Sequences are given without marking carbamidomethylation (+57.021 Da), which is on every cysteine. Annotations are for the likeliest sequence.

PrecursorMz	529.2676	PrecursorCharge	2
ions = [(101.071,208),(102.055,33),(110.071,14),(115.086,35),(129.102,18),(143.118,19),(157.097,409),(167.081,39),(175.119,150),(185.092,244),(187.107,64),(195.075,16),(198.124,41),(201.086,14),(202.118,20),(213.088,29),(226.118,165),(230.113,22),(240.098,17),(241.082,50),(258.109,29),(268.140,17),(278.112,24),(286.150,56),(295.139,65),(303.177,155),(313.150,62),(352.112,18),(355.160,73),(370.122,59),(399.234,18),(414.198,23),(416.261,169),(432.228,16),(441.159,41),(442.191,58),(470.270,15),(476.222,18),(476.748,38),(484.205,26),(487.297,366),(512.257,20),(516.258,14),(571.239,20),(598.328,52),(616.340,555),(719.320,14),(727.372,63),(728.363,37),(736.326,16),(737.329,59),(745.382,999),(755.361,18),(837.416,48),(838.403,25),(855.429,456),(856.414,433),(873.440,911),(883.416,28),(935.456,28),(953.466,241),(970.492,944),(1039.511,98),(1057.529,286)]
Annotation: 175.119 y1 +R | 303.177 y2 +Q | 416.261 y3 +L | 487.297 y4 +A | 616.340 y5 +E | 745.382 y6 +E | 873.440 y7 +Q | 970.492 y8 +P | 185.092 b2 +SP | 313.150 b3 +Q | 442.191 b4 +E | 571.239 b5 +E | 755.361 b7 +AL | 883.416 b8 +Q | 286.150 y2-NH3 | 399.234 y3-NH3 | 470.270 y4-NH3 | 598.328 y5-H2O | 727.372 y6-H2O | 855.429 y7-H2O | 856.414 y7-NH3 | 953.466 y8-NH3 | 476.748 y8-H2O^2 | 167.081 b2-H2O | 295.139 b3-H2O | 157.097 a2 | 414.198 a4 | 1057.529 precursor | 198.124 internal PQ-CO | 201.086 internal EA | 226.118 internal PQ | 230.113 internal QE-CO | 240.098 internal QE-H2O | 258.109 internal QE | 355.160 internal PQE | 484.205 internal PQEE | 101.071 imm Q | 102.055 imm E
Peptide matches: {"SPQEEALQR": "firm"}
PTMs: none; Molecular formula: C43H72N14O17; Monoisotopic mass: 1056.5200 Da; Error: +0.6 ppm; Bond coverage: 8 of 8; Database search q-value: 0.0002

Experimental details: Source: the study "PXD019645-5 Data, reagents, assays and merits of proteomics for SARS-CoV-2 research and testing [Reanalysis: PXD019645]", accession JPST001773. Enzymatic digestion was performed using trypsin. Which instrument? Orbitrap Fusion Lumos.